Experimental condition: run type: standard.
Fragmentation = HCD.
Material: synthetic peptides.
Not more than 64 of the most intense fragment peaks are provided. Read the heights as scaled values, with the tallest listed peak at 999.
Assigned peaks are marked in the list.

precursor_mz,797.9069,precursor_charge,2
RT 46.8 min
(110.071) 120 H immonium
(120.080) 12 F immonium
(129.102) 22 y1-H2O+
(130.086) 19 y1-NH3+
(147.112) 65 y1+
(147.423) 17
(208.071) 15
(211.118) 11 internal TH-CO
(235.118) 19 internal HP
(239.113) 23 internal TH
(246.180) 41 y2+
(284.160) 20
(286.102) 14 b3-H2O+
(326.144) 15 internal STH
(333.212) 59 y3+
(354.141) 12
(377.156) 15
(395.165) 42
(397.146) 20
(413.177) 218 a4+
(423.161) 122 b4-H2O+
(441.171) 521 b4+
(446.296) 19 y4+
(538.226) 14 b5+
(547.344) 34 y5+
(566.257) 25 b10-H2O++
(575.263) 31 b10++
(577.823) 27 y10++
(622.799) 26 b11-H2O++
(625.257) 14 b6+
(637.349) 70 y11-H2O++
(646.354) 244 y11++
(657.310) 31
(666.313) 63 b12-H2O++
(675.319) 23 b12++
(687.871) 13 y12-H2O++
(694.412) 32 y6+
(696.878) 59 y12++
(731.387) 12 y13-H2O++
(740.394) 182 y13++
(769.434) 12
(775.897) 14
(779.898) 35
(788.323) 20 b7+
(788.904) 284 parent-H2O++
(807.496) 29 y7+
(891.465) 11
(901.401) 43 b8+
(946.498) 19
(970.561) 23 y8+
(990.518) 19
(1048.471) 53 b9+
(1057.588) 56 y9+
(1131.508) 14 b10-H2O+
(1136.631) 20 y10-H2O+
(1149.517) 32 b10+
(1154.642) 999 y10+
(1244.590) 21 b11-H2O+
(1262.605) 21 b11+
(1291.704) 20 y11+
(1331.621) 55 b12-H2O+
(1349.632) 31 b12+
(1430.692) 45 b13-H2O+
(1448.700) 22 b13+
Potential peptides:
1. DSTHPSYLFTLSVK - 99%
PTMs: none | Molecular formula: C73H111N17O23 | Calculated mass: 1593.8039 Da | Error: -2.9 ppm | Cleavages seen: 13 of 13 | Precursor neutral mass: 1593.799 Da | Residues the ladder does not order: none